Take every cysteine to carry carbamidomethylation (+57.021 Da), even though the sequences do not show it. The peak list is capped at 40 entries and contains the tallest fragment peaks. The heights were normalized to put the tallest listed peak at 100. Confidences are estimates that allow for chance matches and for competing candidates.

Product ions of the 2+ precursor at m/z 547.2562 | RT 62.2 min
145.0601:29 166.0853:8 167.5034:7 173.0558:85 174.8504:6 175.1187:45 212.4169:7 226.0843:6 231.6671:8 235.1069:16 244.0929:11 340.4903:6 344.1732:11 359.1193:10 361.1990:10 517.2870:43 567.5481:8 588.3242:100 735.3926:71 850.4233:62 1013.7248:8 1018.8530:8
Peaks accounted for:
a2 145.0601
b2 173.0558
y1 175.1187
b3-H2O 226.0843
b3 244.0929
y2-NH3 344.1732
b4 359.1193
y2 361.1990
y3 517.2870
y4 588.3242
y5 735.3926
y6 850.4233
First choice: DGADFAK[Formyl]WR
Confidence: good, 90%
Also possible: none in contention
Molecular formula: C49H68N14O15
Error: -0.9 ppm
Intensity explained: 86%
Precursor neutral mass: 1092.498 Da
Order not fixed by the main ion series: D1-G2

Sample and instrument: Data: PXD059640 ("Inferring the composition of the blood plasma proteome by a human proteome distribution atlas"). The sample was obtained from Homo sapiens. The digesting enzyme was trypsin. The measurements used Q Exactive as the mass spectrometer and HCD for fragmentation.